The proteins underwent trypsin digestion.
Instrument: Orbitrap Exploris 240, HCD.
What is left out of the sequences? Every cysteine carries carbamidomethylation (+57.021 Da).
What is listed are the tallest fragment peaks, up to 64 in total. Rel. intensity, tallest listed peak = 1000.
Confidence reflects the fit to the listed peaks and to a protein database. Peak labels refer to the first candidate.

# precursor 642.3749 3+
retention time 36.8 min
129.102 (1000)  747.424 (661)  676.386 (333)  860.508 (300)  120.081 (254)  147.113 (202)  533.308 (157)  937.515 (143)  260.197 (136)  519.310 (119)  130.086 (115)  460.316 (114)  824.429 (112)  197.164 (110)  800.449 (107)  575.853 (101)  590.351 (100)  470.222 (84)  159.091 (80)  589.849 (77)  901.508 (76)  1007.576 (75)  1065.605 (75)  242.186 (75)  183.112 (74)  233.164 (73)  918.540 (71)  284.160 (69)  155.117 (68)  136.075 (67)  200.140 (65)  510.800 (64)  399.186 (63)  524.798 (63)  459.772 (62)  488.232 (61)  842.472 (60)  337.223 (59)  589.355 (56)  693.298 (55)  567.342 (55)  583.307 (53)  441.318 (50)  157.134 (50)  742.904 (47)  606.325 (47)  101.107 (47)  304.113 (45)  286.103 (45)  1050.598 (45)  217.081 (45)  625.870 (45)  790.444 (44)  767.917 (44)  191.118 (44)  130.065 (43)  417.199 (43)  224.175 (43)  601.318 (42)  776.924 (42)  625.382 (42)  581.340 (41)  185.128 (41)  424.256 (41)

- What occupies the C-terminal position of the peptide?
  Lysine, written K.

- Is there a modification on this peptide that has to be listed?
  No reportable modification.

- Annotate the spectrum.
  y1 +K = 147.113 | y2 +I = 260.197 | y4 +SL = 460.316 | y5 +E = 589.355 | y6 +S = 676.386 | y7 +A = 747.424 | y8 +L = 860.508 | y9 +F = 1007.576 | y13^2 = 742.904 | y15^2 +AK = 842.472 | b2 +KL = 242.186 | b4 +AK = 441.318 | b7^2 +KYD = 424.256 | b8 +A = 918.540 | b8^2 = 459.772 | b9 +F = 1065.605 | b9^2 = 533.308 | b10^2 +L = 589.849 | b14^2 = 776.924 | y1-18 = 129.102 | y1-17 = 130.086 | b2-18 = 224.175 | b8-17 = 901.508 | b9-17^2 = 524.798 | b10-17^2 = 581.340 | b14-18^2 = 767.917 | a1 = 101.107 | int. LA-28 = 157.134 | int. LA = 185.128 | int. AK = 200.140 | int. SE = 217.081 | int. SES-18 = 286.103 | int. SES = 304.113 | int. SESL = 417.199 | immonium F = 120.081 | immonium Y = 136.075 | b10^2 13C = 590.351

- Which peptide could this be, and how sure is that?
  1. KLAKKYDAFLASESLIK (0.99)

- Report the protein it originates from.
  Large ribosomal subunit protein uL1 (RPL10A, P62906), residues 102 to 118.

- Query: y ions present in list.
  y1, y2, y4, y5, y6, y7, y8, y9, y13 and y15.

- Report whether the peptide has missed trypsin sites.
  3 (after K1, K4 and K5).